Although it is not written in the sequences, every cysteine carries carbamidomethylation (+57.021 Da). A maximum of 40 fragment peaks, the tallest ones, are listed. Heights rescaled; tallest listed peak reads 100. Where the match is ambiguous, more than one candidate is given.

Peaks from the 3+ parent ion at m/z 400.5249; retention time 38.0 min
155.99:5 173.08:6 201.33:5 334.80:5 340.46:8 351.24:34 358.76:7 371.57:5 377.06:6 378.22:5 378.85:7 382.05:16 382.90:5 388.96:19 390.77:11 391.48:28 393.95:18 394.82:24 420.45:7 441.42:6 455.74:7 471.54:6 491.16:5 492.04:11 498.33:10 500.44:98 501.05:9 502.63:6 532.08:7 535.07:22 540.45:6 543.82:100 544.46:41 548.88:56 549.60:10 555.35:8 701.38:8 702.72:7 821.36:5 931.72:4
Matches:
* LSCHFSQAIH - confident
Mods: only the fixed ones
Chemical formula: C52H78N16O15S
Calculated mass: 1198.5553 Da
Share of listed intensity explained: 44%
Cleavages seen: 7 of 9
Precursor neutral mass: 1198.553 Da
Residues the ladder does not order: S6-Q7, I9-H10
Fragment assignments: b2 (201.33); y3 (340.46); parent-H2O(3+) (394.82); y7(2+) (420.45); b4 (498.33); y8(2+) (500.44); y9-H2O(2+) (535.07); y9(2+) (543.82); y5 (555.35); b8 (931.72)

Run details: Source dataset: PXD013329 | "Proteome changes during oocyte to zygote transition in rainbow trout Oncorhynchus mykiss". The origin of the sample is Oncorhynchus mykiss. Eggs bead-pulverized in 1% SDS; 100 µg protein run briefly into SDS-PAGE, lanes cut, reduced, alkylated, trypsin in-gel digested; nanoLC C18 60 min gradient, Orbitrap top-4 data-dependent acquisition. Conditions of this sample: material: egg; extract: 1% SDS lysate, in-gel trypsin digest. Proteolysis: trypsin. Spectra from LTQ Orbitrap Elite, fragmentation method CID. Fragments were measured at unit resolution, so match them within 0.5 m/z.